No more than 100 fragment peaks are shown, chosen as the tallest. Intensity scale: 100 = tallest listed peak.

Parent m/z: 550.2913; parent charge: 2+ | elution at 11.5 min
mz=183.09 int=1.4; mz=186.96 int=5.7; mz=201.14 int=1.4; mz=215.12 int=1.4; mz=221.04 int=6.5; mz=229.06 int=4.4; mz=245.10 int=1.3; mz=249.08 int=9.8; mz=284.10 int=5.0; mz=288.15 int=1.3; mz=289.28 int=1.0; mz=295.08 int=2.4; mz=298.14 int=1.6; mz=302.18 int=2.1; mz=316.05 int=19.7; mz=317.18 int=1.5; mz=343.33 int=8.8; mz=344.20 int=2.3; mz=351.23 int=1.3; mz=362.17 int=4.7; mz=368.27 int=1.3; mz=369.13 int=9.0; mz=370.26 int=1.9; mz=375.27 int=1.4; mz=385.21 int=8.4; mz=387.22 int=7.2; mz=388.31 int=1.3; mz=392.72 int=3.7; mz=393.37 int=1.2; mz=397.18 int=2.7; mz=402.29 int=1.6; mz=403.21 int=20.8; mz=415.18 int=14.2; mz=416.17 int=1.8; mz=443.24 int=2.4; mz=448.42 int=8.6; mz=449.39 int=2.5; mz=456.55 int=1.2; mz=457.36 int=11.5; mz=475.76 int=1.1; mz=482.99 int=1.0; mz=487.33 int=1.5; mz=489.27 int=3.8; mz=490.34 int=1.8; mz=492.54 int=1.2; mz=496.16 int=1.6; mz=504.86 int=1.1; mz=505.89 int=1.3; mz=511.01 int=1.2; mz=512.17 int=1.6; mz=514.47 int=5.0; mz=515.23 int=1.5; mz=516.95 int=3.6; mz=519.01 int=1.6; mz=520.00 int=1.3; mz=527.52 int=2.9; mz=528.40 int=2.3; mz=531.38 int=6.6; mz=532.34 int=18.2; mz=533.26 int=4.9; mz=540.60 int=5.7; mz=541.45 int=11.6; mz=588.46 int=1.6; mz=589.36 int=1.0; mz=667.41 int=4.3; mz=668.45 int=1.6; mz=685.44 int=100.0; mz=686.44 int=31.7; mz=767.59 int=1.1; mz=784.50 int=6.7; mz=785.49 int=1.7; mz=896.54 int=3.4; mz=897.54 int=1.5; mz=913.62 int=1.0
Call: ADEVPVRE(cam)K, 70% or ADEVPVREK(cam), 5%
Measured neutral mass: 1098.568 Da
Assigned peaks, assuming the first: b2+ 186.96; b3+ 316.05; y5++ 343.33; a4+ 387.22; y6++ 392.72; b4-H2O+ 397.18; b4+ 415.18; b4+ isotope 416.17; y7-H2O++ 448.42; y7++ 457.36; y3+ 489.27; parent-H2O++ 541.45; y5-H2O+ 667.41; y5-H2O+ isotope 668.45; y5+ 685.44; y5+ isotope 686.44; y6+ 784.50; y6+ isotope 785.49; y7-NH3+ 896.54; y7-NH3+ isotope 897.54

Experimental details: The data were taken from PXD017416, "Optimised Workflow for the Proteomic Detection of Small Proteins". Source organism: Bacillus subtilis subsp. subtilis str. 168. Conditions of this sample: strain: 168 trp+; material: cells (intracellular proteins); extract: Lys-C digest; method: LTQ Orbitrap Elite, CID. Frag. method: CID. Expect fragment mass errors of up to 0.5 m/z.